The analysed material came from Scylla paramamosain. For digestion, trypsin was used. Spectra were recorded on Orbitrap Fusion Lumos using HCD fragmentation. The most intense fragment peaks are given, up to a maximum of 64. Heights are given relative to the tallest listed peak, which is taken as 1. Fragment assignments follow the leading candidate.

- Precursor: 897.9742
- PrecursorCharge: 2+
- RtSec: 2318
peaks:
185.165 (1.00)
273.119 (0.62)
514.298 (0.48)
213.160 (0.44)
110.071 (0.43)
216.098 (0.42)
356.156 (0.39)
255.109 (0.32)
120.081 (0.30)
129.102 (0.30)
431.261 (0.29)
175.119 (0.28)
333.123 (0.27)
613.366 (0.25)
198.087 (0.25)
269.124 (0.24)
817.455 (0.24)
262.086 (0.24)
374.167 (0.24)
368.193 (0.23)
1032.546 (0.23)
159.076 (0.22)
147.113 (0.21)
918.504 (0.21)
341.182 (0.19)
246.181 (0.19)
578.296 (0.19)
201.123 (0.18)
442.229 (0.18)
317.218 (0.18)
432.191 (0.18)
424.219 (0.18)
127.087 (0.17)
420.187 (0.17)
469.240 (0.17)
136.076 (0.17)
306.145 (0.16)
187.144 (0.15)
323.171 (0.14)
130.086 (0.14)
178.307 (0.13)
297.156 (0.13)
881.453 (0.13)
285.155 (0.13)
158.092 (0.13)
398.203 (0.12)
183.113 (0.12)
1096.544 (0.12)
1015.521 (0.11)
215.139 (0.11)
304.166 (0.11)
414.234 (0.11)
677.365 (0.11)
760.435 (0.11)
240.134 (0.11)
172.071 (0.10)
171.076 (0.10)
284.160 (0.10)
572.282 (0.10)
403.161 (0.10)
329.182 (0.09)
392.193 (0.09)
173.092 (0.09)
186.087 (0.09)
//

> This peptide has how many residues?
Its length is 17 residues.

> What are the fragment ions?
120.081 = imm(F), 129.102 = y(1)-H2O, 130.086 = y(1)-NH3, 147.113 = y(1), 185.165 = a(2), 213.160 = b(2), 246.181 = y(2), 255.109 = int TGN-H2O, 273.119 = int TGN, 285.155 = int NAV, 304.166 = int GFV, 306.145 = int TGF, 317.218 = y(3), 329.182 = int NTL, 333.123 = int M(+15.99)NA, 374.167 = int TGNT, 414.234 = y(4)-NH3, 420.187 = int NTGF, 431.261 = y(4), 432.191 = int VM(+15.99)NA, 514.298 = y(5)-CH4SO, 578.296 = y(5), 613.366 = y(6)-CH4SO, 677.365 = y(6), 760.435 = y(7)-CH4SO, 817.455 = y(8)-CH4SO, 881.453 = y(8), 918.504 = y(9)-CH4SO, 1032.546 = y(10)-CH4SO, 1096.544 = y(10)

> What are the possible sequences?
{"LVTGNTLNTGFVM(+15.99)NAVK": 0.99}

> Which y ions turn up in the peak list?
y1, y2, y3, y4, y5, y6, y8 and y10.

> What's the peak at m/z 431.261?
The peak at m/z 431.261 is assigned to y(4), which represents the last 4 residues (NAVK), charge 1+.

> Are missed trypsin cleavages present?
Missed sites: 0.